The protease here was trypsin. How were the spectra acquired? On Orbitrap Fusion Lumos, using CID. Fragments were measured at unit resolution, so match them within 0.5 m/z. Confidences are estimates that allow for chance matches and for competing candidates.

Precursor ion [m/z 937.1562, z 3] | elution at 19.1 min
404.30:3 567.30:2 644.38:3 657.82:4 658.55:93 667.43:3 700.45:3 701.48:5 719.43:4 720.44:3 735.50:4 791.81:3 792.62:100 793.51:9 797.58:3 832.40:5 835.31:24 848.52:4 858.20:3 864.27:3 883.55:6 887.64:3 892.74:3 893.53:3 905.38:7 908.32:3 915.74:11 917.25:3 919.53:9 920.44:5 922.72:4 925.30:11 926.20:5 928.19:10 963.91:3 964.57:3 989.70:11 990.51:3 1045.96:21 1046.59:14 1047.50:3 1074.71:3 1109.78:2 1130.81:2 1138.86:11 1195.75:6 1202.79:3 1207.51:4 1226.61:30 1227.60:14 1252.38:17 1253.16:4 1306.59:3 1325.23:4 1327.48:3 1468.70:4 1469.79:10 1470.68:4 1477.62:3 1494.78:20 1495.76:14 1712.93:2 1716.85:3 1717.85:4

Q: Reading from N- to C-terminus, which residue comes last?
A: Asparagine (N).

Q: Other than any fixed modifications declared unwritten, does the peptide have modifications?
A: Yep: a TMTpro tag on the N-terminus and a TMTpro tag on K6.

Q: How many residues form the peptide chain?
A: Peptide length = 21 residues.

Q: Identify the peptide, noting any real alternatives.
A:
  [TMTpro]-TGQEYK[TMTpro]PGNPPAEIGQNISSN (almost certain)

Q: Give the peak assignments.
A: 644.38 y6-H2O | 658.55 b6++ | 719.43 y7 | 720.44 b4 | 735.50 b8++ | 792.62 b9++ | 832.40 y8 | 883.55 b5 | 925.30 b12++ | 989.70 b13++ | 1045.96 b14++ or y17++ | 1074.71 b15++ | 1138.86 b16++ | 1195.75 b17++ | 1202.79 y20++ | 1226.61 y12 | 1227.60 y12 13C | 1252.38 b18++ | 1469.79 b8 | 1470.68 b8 13C | 1494.78 y15 | 1495.76 y15 13C